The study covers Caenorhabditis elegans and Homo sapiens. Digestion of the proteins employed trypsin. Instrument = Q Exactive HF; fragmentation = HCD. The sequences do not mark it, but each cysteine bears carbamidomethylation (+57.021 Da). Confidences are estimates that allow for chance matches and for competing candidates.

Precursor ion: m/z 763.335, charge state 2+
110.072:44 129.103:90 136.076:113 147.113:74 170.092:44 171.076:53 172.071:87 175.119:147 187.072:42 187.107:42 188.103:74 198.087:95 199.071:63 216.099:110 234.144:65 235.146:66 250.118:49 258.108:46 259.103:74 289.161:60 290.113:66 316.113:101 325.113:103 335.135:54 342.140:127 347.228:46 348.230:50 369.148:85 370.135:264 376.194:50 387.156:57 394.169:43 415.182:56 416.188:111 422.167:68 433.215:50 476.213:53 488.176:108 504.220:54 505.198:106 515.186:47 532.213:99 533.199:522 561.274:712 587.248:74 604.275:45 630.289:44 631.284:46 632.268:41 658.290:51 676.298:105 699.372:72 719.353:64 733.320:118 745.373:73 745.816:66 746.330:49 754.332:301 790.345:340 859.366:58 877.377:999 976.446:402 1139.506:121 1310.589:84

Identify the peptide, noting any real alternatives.
QSGNYVSGGN(deam)GAGSGGR
Confidence in the match: 0.99

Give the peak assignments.
y1: 175.119
y3: 289.161
y4: 376.194
y5: 433.215
y7: 561.274
y8: 676.298
y9: 733.320
y10: 790.345
y11: 877.377
y12: 976.446
y13: 1139.506
y15: 1310.589
b2: 216.099
y5-NH3: 416.188
y8-H2O: 658.290
y11-H2O: 859.366
b2-H2O: 198.087
b2-NH3: 199.071
b4-H2O: 369.148
b4-NH3: 370.135
b5-H2O: 532.213
b5-NH3: 533.199
b6-H2O: 631.284
b6-NH3: 632.268
a2: 188.103
p-H2O++: 754.332
internal GN: 172.071
internal VS: 187.107
internal SGN: 259.103
internal GNY: 335.135
internal SGNY: 422.167
Y immonium: 136.076